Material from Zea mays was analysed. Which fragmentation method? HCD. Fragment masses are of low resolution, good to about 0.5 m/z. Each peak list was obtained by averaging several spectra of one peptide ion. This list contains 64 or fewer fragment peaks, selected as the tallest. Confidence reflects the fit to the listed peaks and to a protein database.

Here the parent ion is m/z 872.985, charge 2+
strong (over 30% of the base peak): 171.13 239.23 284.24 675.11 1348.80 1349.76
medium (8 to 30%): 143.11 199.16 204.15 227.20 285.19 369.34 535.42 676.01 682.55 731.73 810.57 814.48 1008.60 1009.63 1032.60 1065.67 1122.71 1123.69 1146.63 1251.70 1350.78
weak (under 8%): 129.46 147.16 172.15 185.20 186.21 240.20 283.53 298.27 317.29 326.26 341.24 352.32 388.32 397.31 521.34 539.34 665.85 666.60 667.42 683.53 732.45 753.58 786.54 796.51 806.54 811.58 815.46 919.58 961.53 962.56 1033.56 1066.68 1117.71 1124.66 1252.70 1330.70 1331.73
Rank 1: VALLPEGGPTGAFFALGK (confidence 99%)
Modified residues: none; Share of listed intensity explained: 71%; Bonds covered: 15 of 17
Ion assignments: 147.16 y1, 204.15 y2, 317.29 y3, 388.32 y4, 535.42 y5, 682.55 y6, 753.58 y7, 810.57 y8, 1008.60 y10, 1065.67 y11, 1122.71 y12, 1251.70 y13, 1348.80 y14, 675.11 y14++, 731.73 y15++, 171.13 b2, 284.24 b3, 397.31 b4, 1330.70 y14-H2O, 814.48 y17-H2O++, 143.11 a2, 369.34 a4, 806.54 a9, 683.53 y6 M+1, 811.58 y8 M+1, 1009.63 y10 M+1, 1066.68 y11 M+1, 1123.69 y12 M+1, 1252.70 y13 M+1, 1349.76 y14 M+1